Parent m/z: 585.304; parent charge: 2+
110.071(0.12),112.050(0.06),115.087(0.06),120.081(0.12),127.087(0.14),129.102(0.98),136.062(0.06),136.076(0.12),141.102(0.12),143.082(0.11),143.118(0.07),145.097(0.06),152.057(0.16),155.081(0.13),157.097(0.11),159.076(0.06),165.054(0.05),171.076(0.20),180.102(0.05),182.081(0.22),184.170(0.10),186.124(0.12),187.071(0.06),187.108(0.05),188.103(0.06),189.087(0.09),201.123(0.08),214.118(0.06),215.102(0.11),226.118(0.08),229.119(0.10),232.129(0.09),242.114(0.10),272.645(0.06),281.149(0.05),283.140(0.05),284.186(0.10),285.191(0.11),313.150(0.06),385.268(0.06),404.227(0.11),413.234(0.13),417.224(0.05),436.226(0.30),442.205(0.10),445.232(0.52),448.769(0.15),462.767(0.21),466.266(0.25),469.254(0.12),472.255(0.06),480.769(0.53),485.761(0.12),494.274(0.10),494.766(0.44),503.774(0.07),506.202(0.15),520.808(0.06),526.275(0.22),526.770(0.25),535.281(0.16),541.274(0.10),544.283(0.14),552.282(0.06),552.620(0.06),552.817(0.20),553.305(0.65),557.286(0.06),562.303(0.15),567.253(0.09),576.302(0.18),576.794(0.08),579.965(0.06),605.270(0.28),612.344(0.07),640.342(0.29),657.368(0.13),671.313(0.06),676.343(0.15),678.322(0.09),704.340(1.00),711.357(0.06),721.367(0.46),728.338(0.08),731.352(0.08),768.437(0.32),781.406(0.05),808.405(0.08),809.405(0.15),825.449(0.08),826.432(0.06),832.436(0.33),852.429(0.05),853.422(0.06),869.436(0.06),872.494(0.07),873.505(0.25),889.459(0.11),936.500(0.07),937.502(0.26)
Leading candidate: RM[+15.9949]SDVVKGVY
Estimated confidence: very strong
Monoisotopic mass: 1168.5910 Da | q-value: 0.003 | From protein: La-related protein 4 (LARP4, Q71RC2) | Position in protein: 503-512 | Taxon: Homo sapiens | Measured neutral mass: 1168.593 Da
Fragment assignments: y1+ = 182.08 | y2+ = 281.15 | y4+ = 466.27 | b4+ = 506.20 | b5+ = 605.27 | b6+ = 704.34 | b7+ = 832.44 | b8+ = 889.46 | b8++ = 445.23 | b9++ = 494.77 | b4-CH4SO+ = 442.21 | b5-CH4SO+ = 541.27 | b6-CH4SO+ = 640.34 | b7-CH4SO+ = 768.44 | b8-H2O++ = 436.23 | b9-H2O++ = 485.76 | a6+ = 676.34 | parent-CH4SO++ = 553.31 | parent-H2O++ = 576.30 | parent-NH3++ = 576.79 | int VKG = 285.19 | imm. Y = 136.08

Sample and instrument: Species sampled: Homo sapiens. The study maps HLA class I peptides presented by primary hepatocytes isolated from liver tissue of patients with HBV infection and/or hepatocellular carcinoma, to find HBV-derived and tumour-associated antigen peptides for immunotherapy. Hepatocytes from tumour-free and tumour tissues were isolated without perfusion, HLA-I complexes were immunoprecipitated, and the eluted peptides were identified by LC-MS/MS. Digestion enzyme: none used. The instrument in this experiment was Orbitrap Fusion Lumos; ions were fragmented by HCD.